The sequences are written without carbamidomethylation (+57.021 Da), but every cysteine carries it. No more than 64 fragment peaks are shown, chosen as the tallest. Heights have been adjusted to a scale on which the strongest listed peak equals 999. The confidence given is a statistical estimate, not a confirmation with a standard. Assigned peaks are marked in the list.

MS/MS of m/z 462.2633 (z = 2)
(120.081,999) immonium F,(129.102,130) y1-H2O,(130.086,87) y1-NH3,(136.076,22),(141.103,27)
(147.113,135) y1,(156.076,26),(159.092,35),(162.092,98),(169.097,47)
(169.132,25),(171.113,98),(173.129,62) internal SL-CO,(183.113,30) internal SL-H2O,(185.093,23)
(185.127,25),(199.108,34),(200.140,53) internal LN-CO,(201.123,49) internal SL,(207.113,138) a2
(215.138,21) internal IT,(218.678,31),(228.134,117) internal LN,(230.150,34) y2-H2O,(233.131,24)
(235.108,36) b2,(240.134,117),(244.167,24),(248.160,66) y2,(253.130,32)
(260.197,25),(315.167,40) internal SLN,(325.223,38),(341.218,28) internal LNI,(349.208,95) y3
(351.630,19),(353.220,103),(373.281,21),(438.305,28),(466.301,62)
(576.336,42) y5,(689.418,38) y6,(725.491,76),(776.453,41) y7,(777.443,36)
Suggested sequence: FSLNITTK
Reliability: 99%
Could also be: nothing close
Mods: none
Calculated mass: 922.5124 Da
Bonds covered: 6 of 7
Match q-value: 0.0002
Residues the ladder does not order: N4-I5

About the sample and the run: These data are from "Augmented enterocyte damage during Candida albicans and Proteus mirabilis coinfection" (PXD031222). Organisms in this study: Candida albicans and Proteus mirabilis HI4320. Sample details: strain: HI4320; medium: KBM cell culture medium; treatment: none (unconditioned medium); time: 5 h. The sample was digested using trypsin. MS used: Q Exactive HF.